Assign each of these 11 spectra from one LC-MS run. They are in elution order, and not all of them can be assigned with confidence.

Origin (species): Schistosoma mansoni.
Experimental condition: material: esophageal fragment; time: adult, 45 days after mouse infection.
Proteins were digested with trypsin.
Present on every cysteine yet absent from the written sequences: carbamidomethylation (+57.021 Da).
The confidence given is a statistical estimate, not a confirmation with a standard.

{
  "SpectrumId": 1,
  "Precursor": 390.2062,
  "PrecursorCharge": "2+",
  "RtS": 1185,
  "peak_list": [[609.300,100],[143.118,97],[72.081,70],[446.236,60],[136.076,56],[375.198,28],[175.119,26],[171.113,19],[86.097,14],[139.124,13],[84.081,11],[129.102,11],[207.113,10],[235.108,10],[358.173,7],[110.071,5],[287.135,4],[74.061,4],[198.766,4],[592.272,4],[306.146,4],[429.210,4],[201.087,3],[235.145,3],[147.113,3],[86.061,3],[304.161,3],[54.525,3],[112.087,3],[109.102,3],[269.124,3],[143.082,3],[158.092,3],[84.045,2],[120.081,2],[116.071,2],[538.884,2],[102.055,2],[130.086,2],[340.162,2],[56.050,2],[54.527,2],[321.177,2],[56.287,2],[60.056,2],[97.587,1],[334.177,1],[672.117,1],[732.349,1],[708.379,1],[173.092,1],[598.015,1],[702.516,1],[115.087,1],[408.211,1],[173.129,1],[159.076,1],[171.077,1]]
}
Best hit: AVYAAER (0.99)
Formula: C34H54N10O11; Order taken from the database: A1-V2
Ions assigned: 72.081 [imm. V], 84.045 [imm. E-18], 102.055 [imm. E], 112.087 [imm. R-17], 115.087 [internal AA-28], 136.076 [imm. Y], 143.082 [internal AA], 143.118 [a2], 158.092 [y1-17], 171.113 [b2], 173.092 [internal AE-28], 175.119 [y1], 201.087 [internal AE], 207.113 [internal YA-28], 235.108 [internal YA], 287.135 [y2-17], 304.161 [y2], 306.146 [internal YAA], 334.177 [b3], 358.173 [y3-17], 375.198 [y3], 429.210 [y4-17], 446.236 [y4], 592.272 [y5-17], 609.300 [y5]

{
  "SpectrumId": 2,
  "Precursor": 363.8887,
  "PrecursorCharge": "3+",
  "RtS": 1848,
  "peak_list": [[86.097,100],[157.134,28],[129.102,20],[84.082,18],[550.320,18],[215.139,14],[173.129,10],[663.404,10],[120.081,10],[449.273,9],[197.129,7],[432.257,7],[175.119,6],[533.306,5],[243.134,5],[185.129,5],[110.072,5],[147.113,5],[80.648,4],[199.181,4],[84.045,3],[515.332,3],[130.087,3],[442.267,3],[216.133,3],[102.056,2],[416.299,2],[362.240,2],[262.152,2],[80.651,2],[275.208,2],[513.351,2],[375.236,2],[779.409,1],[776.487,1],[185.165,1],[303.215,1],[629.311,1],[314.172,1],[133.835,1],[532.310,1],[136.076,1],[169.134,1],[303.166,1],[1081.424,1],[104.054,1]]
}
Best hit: AIELLTSSKK (0.99)
Formula: C48H88N12O16; Order taken from the database: A1-I2
Ions assigned: 84.045 [imm. E-18], 84.082 [imm. K-17], 86.097 [imm. L/I], 102.056 [imm. E], 129.102 [y1-18], 130.087 [y1-17], 147.113 [y1], 157.134 [a2], 185.129 [b2], 197.129 [internal LT-18], 215.139 [internal LT], 216.133 [y4-18^2], 243.134 [internal IE], 275.208 [y2], 303.166 [internal SSK], 314.172 [b3], 362.240 [y3], 449.273 [y4], 532.310 [y5-18], 550.320 [y5], 663.404 [y6], 776.487 [y7]

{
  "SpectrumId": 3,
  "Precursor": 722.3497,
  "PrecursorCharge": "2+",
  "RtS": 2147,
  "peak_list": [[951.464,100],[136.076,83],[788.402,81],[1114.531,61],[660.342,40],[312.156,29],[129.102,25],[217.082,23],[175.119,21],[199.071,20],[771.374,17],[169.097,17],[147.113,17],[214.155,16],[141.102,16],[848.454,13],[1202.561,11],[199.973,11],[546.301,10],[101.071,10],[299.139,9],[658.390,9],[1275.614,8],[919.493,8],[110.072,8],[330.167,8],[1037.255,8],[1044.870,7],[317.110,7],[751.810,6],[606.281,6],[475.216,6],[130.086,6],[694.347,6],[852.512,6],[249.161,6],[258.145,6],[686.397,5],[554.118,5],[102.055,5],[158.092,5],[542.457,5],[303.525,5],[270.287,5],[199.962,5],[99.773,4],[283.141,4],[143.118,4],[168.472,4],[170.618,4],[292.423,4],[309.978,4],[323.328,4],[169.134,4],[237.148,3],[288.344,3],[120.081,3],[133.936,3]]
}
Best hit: ESIYYQNSGNLR (0.99)
Formula: C62H94N18O22; Order taken from the database: E1-S2, S8-L11
Ions assigned: 101.071 [imm. Q], 102.055 [a1], 136.076 [imm. Y], 158.092 [y1-17], 175.119 [y1], 199.071 [b2-18], 217.082 [b2], 312.156 [b3-18], 330.167 [b3], 475.216 [b4-18], 546.301 [y5], 660.342 [y6], 771.374 [y7-17], 788.402 [y7], 951.464 [y8], 1114.531 [y9]

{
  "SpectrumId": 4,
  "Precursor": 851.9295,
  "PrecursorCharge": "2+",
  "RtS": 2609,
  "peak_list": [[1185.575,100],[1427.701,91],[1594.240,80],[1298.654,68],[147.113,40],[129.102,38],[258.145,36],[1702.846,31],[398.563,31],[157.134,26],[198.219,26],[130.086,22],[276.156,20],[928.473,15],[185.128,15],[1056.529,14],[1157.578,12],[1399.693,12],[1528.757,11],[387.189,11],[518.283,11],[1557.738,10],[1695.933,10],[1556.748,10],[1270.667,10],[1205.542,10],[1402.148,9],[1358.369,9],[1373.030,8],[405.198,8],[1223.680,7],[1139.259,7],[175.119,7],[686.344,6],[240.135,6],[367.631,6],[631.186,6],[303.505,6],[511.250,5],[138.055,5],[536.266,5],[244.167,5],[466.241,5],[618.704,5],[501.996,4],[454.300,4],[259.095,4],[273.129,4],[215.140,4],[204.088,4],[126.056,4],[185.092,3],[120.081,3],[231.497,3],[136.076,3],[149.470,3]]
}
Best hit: ALEESRIEQELEEK (0.99)
Formula: C71H119N19O29; Order taken from the database: A1-L2, E3-R6, I7-E8
Ions assigned: 129.102 [y1-18], 130.086 [y1-17], 147.113 [y1], 157.134 [a2], 185.128 [b2], 258.145 [y2-18], 259.095 [internal EE], 276.156 [y2], 387.189 [y3-18], 405.198 [y3], 518.283 [y4], 686.344 [b6], 928.473 [b8], 1056.529 [b9], 1157.578 [a10], 1185.575 [b10], 1270.667 [a11], 1298.654 [b11], 1427.701 [b12], 1528.757 [a13], 1556.748 [b13], 1557.738 [b13 13C], 1702.846 [p]

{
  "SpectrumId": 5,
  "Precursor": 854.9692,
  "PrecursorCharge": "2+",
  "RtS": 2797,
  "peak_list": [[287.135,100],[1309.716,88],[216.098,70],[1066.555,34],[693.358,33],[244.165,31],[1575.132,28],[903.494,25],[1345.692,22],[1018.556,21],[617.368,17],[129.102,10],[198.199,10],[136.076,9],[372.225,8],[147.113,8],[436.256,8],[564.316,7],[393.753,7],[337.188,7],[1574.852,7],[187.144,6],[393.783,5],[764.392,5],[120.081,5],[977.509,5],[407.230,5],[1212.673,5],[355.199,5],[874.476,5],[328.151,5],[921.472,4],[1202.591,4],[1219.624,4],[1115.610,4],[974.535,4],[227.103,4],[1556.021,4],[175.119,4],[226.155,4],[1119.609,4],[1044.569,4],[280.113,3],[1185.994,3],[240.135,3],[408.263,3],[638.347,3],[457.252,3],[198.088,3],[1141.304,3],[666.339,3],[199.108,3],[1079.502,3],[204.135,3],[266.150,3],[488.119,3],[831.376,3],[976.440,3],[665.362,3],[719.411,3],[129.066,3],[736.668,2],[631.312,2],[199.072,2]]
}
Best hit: TNAIPPAAVQEPIYPK (0.99)
Formula: C79H125N19O23; Order taken from the database: T1-N2, A8-V9, Q10-E11, P12-I13
Ions assigned: 129.102 [y1-18], 136.076 [imm. Y], 147.113 [y1], 198.088 [b2-18], 199.072 [b2-17], 199.108 [internal EP-28], 216.098 [b2], 226.155 [y2-18], 227.103 [internal EP], 240.135 [internal PAA], 244.165 [y2], 266.150 [internal PPA], 287.135 [b3], 337.188 [internal PPAA], 407.230 [y3], 436.256 [internal PPAAV], 564.316 [internal PPAAVQ], 617.368 [y5], 665.362 [b7], 874.476 [y7], 1044.569 [y9], 1115.610 [y10], 1212.673 [y11], 1309.716 [y12]

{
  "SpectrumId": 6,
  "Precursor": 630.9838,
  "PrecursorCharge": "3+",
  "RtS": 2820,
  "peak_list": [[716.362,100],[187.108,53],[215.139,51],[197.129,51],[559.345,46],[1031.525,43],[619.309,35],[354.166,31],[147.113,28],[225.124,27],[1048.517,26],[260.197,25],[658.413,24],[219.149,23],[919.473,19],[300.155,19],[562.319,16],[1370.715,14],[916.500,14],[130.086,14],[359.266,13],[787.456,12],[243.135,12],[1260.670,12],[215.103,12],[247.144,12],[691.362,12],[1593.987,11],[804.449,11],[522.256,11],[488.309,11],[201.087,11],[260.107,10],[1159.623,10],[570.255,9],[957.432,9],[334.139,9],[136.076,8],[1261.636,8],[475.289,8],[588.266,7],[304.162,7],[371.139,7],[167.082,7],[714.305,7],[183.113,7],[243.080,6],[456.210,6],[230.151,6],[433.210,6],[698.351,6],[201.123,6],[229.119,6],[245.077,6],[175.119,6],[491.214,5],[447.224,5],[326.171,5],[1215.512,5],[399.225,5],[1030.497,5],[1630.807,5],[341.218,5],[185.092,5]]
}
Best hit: ELEMQTKDEEVAEVLK (0.99)
Formula: C80H135N19O31S; Order taken from the database: E1-L2, E3-Q5
Ions assigned: 130.086 [y1-17], 147.113 [y1], 201.087 [internal AE], 201.123 [internal EV-28], 215.139 [a2], 225.124 [b2-18], 229.119 [internal EV], 230.151 [internal TK], 243.135 [b2], 245.077 [internal DE], 260.107 [internal MQ], 260.197 [y2], 300.155 [internal EVA], 354.166 [b3-18], 359.266 [y3], 399.225 [internal VAEV], 488.309 [y4], 559.345 [y5], 658.413 [y6], 787.456 [y7], 916.500 [y8], 957.432 [b8-18], 1031.525 [y9], 1159.623 [y10], 1215.512 [b10-18], 1260.670 [y11], 1370.715 [y12-18], 1630.807 [y14-18]
Likely co-fragmented peptide: DVEDLESSLQK [z=2] - 215.103 [b2], 475.289 [y4], 562.319 [y5], 691.362 [y6], 804.449 [y7], 919.473 [y8], 1048.517 [y9]

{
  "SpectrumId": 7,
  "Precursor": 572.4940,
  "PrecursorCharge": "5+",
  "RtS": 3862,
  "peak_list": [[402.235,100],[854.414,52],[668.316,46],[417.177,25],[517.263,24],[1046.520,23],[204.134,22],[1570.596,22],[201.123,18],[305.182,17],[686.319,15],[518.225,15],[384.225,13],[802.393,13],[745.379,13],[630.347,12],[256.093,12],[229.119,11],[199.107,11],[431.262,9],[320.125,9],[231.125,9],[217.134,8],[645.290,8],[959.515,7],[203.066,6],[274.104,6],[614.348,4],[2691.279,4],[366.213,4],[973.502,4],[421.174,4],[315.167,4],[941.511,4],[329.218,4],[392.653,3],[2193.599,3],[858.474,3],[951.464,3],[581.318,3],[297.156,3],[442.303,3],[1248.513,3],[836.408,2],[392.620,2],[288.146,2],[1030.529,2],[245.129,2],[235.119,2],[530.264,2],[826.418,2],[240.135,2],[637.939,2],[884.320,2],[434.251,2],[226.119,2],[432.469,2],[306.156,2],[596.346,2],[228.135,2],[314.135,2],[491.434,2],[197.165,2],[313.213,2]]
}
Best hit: DSAFKHPAPTFGDLSKLPFGDLDPTGK (0.99)
Formula: C131H196N32O40; Order taken from the database: D1-S2, K5-H6, P7-A8, T10-L17, P18-F19, G26-K27
Ions assigned: 199.107 [internal PT], 201.123 [internal LS], 203.066 [b2], 204.134 [y2], 217.134 [internal PF-28], 229.119 [internal DL], 235.119 [internal HP], 245.129 [internal PF], 256.093 [b3-18], 274.104 [b3], 305.182 [y3], 306.156 [internal HPA], 314.135 [internal DPT], 320.125 [internal FGD], 329.218 [internal LSK], 384.225 [y4-18], 402.235 [y4], 417.177 [internal PFGD], 421.174 [b4], 434.251 [internal KHPA], 442.303 [internal LSKL], 517.263 [y5], 518.225 [internal PTFGD], 530.264 [internal PFGDL], 630.347 [y6], 645.290 [internal PFGDLD], 668.316 [b6-18], 686.319 [b6], 745.379 [y7], 802.393 [y8], 826.418 [a8], 836.408 [b8-18], 854.414 [b8], 951.464 [b9], 1046.520 [y10]

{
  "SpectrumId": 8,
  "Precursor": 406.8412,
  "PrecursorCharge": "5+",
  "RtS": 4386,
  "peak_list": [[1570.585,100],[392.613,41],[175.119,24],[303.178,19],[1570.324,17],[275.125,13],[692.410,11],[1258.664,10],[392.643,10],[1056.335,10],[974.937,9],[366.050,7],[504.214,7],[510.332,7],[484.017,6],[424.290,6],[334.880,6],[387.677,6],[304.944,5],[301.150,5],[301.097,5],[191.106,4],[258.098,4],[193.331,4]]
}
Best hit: HHGKTPAQVLLRYLIQR (0.90)
Formula: C92H152N30O22; Order taken from the database: G3-R12, Y13-I15
Ions assigned: 175.119 [y1], 275.125 [b2], 303.178 [y2], 692.410 [y5]

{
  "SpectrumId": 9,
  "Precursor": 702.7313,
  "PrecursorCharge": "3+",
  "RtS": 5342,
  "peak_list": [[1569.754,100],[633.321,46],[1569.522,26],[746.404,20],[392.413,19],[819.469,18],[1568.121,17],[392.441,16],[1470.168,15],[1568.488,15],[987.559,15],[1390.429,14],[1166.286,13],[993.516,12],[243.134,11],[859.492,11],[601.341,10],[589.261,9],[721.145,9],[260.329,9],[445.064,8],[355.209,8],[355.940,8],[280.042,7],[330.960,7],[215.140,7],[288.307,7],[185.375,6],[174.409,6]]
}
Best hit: IELNHVLSVIELLGSENVK (0.90)
Formula: C94H160N24O30; Order taken from the database: I1-E2, L3-L7, S8-E11, G14-K19
Ions assigned: 215.140 [a2], 243.134 [b2], 633.321 [y6], 746.404 [y7], 819.469 [b7], 859.492 [y8], 987.559 [b9-18]

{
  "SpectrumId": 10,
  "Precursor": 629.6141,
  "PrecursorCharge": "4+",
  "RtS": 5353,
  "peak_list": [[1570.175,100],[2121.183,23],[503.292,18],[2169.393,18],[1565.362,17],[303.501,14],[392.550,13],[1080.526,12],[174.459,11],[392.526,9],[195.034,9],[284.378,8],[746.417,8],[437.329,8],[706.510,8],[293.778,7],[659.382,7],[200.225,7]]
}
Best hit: SPSVIRDIFRALIITSSGVNTIR (0.60); or something unlisted (0.40)
Ions assigned: 503.292 [y4], 659.382 [y6], 746.417 [y7]

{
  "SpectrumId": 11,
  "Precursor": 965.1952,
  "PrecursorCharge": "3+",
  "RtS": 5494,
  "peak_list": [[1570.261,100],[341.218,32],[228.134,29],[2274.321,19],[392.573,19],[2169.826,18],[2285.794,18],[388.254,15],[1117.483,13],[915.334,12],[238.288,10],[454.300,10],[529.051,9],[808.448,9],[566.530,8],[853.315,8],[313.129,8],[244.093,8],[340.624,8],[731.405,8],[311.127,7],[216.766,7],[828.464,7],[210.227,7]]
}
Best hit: NLIINYIPTSITDADLTNLFSSVGAIK (0.60); or something unlisted (0.40)
Ions assigned: 228.134 [b2], 341.218 [b3], 388.254 [y4], 454.300 [b4], 731.405 [b6], 808.448 [y8]